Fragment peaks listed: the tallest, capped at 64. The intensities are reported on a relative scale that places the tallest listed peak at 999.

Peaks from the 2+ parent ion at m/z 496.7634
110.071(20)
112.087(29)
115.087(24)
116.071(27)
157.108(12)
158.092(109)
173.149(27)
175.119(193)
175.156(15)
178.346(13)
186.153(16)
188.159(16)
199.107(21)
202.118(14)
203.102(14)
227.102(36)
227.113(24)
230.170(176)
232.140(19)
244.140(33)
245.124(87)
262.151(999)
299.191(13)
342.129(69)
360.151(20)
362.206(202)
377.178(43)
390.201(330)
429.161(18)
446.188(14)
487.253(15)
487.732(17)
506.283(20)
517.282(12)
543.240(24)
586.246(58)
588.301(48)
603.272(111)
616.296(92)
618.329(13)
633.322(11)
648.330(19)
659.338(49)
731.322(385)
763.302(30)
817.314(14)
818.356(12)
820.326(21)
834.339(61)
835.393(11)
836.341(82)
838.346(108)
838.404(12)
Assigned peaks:
imm. R-17	112.087
y1-18	157.108
y1-17	158.092
y1	175.119
tag ion	230.170
b3	517.282
b4	618.329
y6	648.330
Best candidate: (+229.16)-DTATAER
Confidence in the match: very likely
Precursor error: -1.5 ppm
Species: Homo sapiens
Precursor neutral mass: 991.512 Da
Residues the ladder does not order: T2-A3, A5-E6

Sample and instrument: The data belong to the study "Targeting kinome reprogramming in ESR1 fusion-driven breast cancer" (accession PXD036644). Species in the dataset: Homo sapiens and Mus musculus. Digestion protease: trypsin. Instrument: LTQ Orbitrap, HCD.